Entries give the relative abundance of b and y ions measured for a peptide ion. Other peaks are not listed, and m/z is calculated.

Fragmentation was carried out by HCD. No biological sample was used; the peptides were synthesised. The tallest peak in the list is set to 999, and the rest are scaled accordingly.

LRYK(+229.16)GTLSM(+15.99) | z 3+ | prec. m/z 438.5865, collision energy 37
[166.0532, 999] y1
[253.0853, 389] y2
[270.1924, 117] b2
[395.7605, 104] b4(2+)
[424.2712, 221] b5(2+)
[474.7950, 973] b6(2+)
[531.3371, 376] b7(2+)
[574.8531, 130] b8(2+)
[948.5828, 169] b6

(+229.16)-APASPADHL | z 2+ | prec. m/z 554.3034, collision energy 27
[269.1608, 400] y2
[301.2073, 200] b1
[384.1878, 120] y3
[469.2972, 40] b3
[488.7561, 999] b8(2+)
[552.2776, 160] y5
[556.3292, 280] b4
[639.3097, 20] y6
[724.4191, 120] b6
[807.3995, 110] y8
[839.4460, 609] b7

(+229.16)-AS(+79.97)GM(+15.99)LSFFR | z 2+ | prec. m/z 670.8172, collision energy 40
[175.1190, 999] y1
[301.2073, 480] b1
[322.1874, 150] y2
[468.2057, 80] b2
[469.2558, 190] y3
[525.2272, 40] b3
[556.2878, 220] y4
[669.3719, 190] y5
[672.2626, 70] b4
[873.4287, 30] y7

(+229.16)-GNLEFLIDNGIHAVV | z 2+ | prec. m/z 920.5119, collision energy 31
[287.1917, 20] b1
[401.2346, 30] b2
[425.2507, 230] y4
[514.3187, 40] b3
[643.3613, 150] b4
[709.3992, 50] y7
[776.9197, 729] b12(2+)
[777.4197, 999] y14(2+)
[790.4297, 170] b5
[812.4382, 519] b13(2+)
[824.4261, 30] y8
[861.9725, 300] b14(2+)
[903.5137, 220] b6
[1016.5978, 160] b7
[1131.6248, 160] b8
[1245.6677, 40] b9
[1302.6891, 170] b10
[1415.7732, 280] b11

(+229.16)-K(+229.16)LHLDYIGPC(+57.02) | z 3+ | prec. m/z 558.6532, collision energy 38
[179.0485, 140] y1
[276.1013, 300] y2
[333.1227, 120] y3
[350.7597, 20] b2(2+)
[419.2892, 150] b3(2+)
[475.8312, 60] b4(2+)
[533.3447, 999] b5(2+)
[587.4281, 20] b1
[614.8763, 250] b6(2+)
[671.4184, 30] b7(2+)
[699.9291, 70] b8(2+)

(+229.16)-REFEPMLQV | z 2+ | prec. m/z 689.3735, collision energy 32
[118.0863, 20] y1
[246.1448, 120] y2
[359.2289, 30] y3
[386.2713, 20] b1
[396.2161, 130] b4(2+)
[444.7425, 210] b5(2+)
[510.2627, 579] b6(2+)
[515.3139, 30] b2
[566.8047, 519] b7(2+)
[587.3221, 90] y5
[630.8340, 999] b8(2+)
[662.3823, 30] b3
[791.4249, 270] b4
[1019.5182, 240] b6
[1132.6022, 250] b7
[1260.6608, 20] b8

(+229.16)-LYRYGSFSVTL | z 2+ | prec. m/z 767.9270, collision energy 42
[132.1019, 320] y1
[233.1496, 659] y2
[332.2180, 60] y3
[343.2543, 480] b1
[419.2500, 30] y4
[441.7554, 60] b5(2+)
[485.2714, 250] b6(2+)
[506.3176, 280] b2
[558.8056, 260] b7(2+)
[602.3217, 999] b8(2+)
[651.8558, 190] b9(2+)
[662.4187, 110] b3
[702.3797, 110] b10(2+)
[882.5035, 40] b5
[969.5355, 110] b6
[1029.5364, 70] y9
[1116.6040, 150] b7
[1192.5997, 120] y10
[1203.6360, 290] b8

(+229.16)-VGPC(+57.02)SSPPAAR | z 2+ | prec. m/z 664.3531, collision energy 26
[175.1190, 390] y1
[246.1561, 20] y2
[329.2386, 989] b1
[386.2601, 340] b2
[500.2375, 50] y10(2+)
[511.2987, 270] y5
[598.3307, 80] y6
[643.3435, 180] b4
[685.3628, 80] y7
[730.3755, 100] b5
[817.4075, 529] b6
[942.4462, 270] y9
[999.4677, 999] y10
[1082.5502, 90] b9
[1153.5873, 280] b10